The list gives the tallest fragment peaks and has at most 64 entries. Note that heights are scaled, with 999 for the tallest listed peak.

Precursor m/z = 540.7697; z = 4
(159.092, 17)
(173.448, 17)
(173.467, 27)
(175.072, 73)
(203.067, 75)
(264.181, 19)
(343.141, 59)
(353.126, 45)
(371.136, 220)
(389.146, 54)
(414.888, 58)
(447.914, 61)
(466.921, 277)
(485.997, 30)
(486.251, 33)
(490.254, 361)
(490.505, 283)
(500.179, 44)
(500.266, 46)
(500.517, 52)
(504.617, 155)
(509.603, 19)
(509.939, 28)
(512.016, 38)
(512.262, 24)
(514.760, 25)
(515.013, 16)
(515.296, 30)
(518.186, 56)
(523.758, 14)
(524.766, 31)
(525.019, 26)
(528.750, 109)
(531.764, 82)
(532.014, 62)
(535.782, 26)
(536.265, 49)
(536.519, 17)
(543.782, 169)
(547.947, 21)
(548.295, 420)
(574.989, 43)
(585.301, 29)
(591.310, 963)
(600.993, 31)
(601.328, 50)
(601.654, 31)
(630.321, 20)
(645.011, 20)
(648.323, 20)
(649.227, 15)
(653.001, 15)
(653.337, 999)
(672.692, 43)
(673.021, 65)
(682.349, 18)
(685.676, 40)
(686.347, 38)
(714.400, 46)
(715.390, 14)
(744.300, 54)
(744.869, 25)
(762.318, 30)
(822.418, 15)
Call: DSWEMLGVRPGASREEVNK (99%)
PTMs: none
Theoretical neutral mass: 2159.0430 Da
Precursor error: +3.1 ppm
Share of listed intensity explained: 79%
Cleavages seen: 9 of 18
Species: Mus musculus
Observed mass: 2159.050 Da
Residues whose order the peaks leave open: P10-K19
Fragment matches:
653.337 y17+++
591.310 y16+++
548.295 y15+++
490.254 y17++++
490.505 y17++++ M+1
466.921 y13+++
371.136 b3-H2O+
543.782 y10++
504.617 y14+++
528.750 b9-H2O++
203.067 b2+
175.072 a2+
447.914 y12+++
414.888 y11+++
518.186 b4+
744.300 b6-H2O+
389.146 b3+
536.265 parent-H2O++++
500.179 b4-H2O+
512.016 y18++++
486.251 y9-H2O++
762.318 b6+
512.262 y18++++ M+1
682.349 y18+++
536.519 parent-H2O++++ M+1
159.092 immonium W
649.227 b5+

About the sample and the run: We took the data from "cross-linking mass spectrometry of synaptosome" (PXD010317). The material is from Mus musculus. Sample conditions: run type: fraction series; strain: C57BL/6; material: cerebellum; extract: synaptosome fraction; treatment: DSSO cross-linking; fraction: SCX fraction 18. The digest was prepared with trypsin. Mass spectrometer: LTQ Orbitrap Elite. Fragmentation method: CID.